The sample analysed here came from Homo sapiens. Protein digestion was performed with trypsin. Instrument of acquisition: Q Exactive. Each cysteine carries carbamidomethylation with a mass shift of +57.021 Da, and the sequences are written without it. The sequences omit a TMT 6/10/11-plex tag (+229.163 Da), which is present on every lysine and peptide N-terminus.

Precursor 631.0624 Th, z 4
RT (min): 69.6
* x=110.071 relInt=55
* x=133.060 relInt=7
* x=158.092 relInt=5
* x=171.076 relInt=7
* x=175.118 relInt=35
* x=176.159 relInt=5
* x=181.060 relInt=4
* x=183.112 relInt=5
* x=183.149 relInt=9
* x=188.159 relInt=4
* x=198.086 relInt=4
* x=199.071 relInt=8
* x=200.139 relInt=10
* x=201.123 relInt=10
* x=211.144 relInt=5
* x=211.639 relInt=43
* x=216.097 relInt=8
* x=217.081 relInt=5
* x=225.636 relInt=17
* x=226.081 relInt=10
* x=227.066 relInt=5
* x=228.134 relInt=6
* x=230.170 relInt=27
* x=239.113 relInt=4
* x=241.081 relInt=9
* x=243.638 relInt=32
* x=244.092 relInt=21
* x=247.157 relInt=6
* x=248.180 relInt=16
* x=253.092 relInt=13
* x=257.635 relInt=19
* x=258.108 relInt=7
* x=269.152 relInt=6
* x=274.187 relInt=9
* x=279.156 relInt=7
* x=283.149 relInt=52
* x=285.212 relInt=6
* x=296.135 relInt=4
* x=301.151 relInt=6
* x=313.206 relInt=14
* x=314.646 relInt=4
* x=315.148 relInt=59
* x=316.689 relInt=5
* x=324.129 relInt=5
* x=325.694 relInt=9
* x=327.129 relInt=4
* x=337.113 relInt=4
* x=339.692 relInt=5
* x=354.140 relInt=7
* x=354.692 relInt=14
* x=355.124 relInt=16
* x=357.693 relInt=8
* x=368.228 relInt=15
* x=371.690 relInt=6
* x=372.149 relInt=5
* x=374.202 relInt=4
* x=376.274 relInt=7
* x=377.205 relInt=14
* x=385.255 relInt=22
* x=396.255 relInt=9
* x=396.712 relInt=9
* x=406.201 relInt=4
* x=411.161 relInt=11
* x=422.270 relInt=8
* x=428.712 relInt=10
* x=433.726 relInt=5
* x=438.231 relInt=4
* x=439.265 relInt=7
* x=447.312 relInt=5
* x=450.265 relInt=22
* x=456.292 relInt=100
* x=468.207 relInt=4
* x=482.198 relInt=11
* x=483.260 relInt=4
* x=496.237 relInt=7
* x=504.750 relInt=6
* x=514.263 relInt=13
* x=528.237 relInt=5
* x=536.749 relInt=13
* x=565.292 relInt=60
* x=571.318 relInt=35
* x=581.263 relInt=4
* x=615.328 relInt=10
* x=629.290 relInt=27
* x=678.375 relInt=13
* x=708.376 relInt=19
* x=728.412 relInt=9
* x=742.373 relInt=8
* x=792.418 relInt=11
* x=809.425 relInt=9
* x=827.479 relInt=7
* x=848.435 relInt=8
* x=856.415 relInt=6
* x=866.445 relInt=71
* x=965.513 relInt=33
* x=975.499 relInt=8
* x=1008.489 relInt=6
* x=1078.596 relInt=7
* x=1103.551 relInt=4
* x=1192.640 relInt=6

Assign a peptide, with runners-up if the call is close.
M(+15.99)HDLNTDQENLVGTHDAPIR
Posterior probability: 99%
Also possible: none close

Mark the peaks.
immonium H = 110.071, y1-17 = 158.092, y1 = 175.118, int(PI-28) = 183.149, int(NT-18) = 198.086, int(TD-18) = 199.071, int(LN-28) = 200.139, int(PI) = 211.144, int(NT) = 216.097, int(TD) = 217.081, int(LN) = 228.134, whole tag = 230.170, int(TH) = 239.113, int(DQ) = 244.092, int(HD) = 253.092, b2^2+ = 257.635, int(QE) = 258.108, int(GTH) = 296.135, b3^2+ = 315.148, int(HDA) = 324.129, int(THD) = 354.140, y6^2+ = 354.692, y3-17 = 368.228, b4^2+ = 371.690, int(QEN) = 372.149, b1 = 377.205, y3 = 385.255, int(GTHD) = 411.161, b5^2+ = 428.712, y8^2+ = 433.726, y4-17 = 439.265, b2-64 = 450.265, y4 = 456.292, y9^2+ = 483.260, b2 = 514.263, b7-17^2+ = 528.237, b7^2+ = 536.749, b3-64 = 565.292, y5 = 571.318, b3 = 629.290, b4-64 = 678.375, y6 = 708.376, b4 = 742.373, b5-64 = 792.418, y7 = 809.425, y8-18 = 848.435, b5 = 856.415, y8 = 866.445, y9 = 965.513, b7-64 = 1008.489, y10 = 1078.596, y11 = 1192.640

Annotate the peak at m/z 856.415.
At m/z 856.415 the ion is b5, which denotes the first 5 residues (MHDLN), charge 1+.

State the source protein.
Mitotic checkpoint protein BUB3 (BUB3, O43684), residues 81 to 100.

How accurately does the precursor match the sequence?
Referenced to the computed m/z of 631.0630, the error is -1.0 ppm.